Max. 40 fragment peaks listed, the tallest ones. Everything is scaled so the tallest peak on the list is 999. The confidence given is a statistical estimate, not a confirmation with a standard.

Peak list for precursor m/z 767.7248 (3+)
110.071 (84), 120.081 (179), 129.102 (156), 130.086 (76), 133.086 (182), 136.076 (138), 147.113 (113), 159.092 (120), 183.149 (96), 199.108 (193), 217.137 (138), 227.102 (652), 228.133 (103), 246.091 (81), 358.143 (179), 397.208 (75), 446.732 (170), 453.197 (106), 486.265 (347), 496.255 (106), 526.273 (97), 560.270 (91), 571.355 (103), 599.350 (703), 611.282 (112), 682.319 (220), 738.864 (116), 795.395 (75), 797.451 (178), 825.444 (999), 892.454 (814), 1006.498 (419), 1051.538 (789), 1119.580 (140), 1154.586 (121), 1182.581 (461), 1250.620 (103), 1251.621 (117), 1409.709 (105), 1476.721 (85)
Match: SRLEIPEPEMINPLADYWK
Probability: 99%
Mods: none; Theoretical neutral mass: 2300.1511 Da; Mass error: +0.6 ppm; Intensity explained: 92%; Specificity: one end was not made by the enzyme
Interpreted peaks:
- y1, 147.113
- y3, 496.255
- y4, 611.282
- y5, 682.319
- y6, 795.395
- y7, 892.454
- y7^2, 446.732
- y8, 1006.498
- y9, 1119.580
- y10, 1250.620
- y12, 1476.721
- y12^2, 738.864
- b4, 486.265
- b5, 599.350
- b7, 825.444
- b9, 1051.538
- b9^2, 526.273
- b10, 1182.581
- b12, 1409.709
- y1-H2O, 129.102
- y1-NH3, 130.086
- a5, 571.355
- a7, 797.451
- a10, 1154.586
- int(PE-CO), 199.108
- int(PE), 227.102
- int(IN), 228.133
- int(PEM), 358.143
- int(PLAD), 397.208
- int(PEPE), 453.197
- int(PLADY), 560.270
- imm. Y, 136.076
- imm. W, 159.092
- y10 iso1, 1251.621

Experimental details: Conditions of this sample: organism: Glycine max; material: soybean protein isolate; extract: alkaline extraction, acid precipitation, soluble at pH 7.2, ultrafiltration 3 kDa. Proteins were cut into peptides with trypsin. Instrument and fragmentation method: Orbitrap Exploris 480, HCD.